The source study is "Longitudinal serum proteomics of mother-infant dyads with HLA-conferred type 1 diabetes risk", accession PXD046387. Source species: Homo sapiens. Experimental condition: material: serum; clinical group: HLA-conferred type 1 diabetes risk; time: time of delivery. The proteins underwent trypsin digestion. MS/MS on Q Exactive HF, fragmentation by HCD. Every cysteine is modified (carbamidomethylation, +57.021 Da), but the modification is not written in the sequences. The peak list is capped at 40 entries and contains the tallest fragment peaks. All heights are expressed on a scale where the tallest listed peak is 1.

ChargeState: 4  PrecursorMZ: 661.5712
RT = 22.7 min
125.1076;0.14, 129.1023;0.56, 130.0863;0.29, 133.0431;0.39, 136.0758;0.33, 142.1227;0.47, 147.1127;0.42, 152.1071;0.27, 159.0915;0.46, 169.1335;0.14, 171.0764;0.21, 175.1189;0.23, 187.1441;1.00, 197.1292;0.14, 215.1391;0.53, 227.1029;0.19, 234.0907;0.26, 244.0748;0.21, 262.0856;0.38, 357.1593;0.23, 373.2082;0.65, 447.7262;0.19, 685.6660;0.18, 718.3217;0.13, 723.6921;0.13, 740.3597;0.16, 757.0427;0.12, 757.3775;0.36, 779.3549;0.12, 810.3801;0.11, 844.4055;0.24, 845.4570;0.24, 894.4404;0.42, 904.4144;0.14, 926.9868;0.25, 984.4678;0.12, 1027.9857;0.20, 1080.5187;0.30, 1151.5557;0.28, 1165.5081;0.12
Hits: unidentified
Precursor neutral mass: 2642.256 Da